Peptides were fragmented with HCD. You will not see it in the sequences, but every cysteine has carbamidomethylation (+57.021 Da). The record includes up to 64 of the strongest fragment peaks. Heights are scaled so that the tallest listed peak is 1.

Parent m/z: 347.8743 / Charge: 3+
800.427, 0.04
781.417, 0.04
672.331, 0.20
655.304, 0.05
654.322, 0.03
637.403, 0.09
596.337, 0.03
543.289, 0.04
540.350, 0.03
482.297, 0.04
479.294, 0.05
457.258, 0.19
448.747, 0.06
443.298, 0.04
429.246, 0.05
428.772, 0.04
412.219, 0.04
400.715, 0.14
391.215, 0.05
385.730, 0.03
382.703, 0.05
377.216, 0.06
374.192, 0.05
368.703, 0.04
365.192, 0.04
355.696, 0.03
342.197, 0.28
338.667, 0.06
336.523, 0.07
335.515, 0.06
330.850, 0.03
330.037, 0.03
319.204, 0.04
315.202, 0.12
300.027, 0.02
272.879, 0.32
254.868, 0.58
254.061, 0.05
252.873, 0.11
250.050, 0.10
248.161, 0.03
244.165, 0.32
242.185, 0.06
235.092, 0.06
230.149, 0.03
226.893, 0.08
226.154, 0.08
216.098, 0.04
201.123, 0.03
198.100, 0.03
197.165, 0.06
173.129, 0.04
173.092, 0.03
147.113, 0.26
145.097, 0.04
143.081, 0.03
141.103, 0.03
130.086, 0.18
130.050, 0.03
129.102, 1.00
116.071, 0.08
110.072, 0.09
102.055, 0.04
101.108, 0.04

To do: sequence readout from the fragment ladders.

The precursor appears at m/z 347.8743 with charge 3+; its neutral mass is 1040.601 Da.

y ladder, read from the C-terminal end, beginning with water plus a proton (19.018):
y1 147.113: +128.095 = K
y2 244.165: +97.052 = P
y3 315.202: +71.037 = A
y4 429.246: +114.044 = N
y5 543.289: +114.043 = N
y6 672.331: +129.042 = E
y7 800.427: +128.096 = K
Delta mass, final y ion to intact peptide (MH+): 241.18 = perhaps K + L/I (order unknown)

Reading, N- to C-terminus: <241.18>KENNAPK (unresolved stretches are given as masses).

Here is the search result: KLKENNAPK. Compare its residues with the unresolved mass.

The gap of 241.18 is KL, calculated 241.179.
Calculated mass 1040.598 Da; observed 1040.601 Da.

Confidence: 0.99
Fragment ions:
147.113	y1
244.165	y2
315.202	y3
429.246	y4
543.289	y5
672.331	y6
800.427	y7
400.715	y7++
457.258	y8++
242.185	b2
129.102	y1-H2O
130.086	y1-NH3
226.154	y2-H2O
412.219	y4-NH3
654.322	y6-H2O
655.304	y6-NH3
448.747	y8-NH3++
482.297	b4-NH3
596.337	b5-NH3
355.696	b6-NH3++
781.417	b7-NH3
391.215	b7-NH3++
101.108	a1
342.197	precursor-NH3+++
102.055	immonium E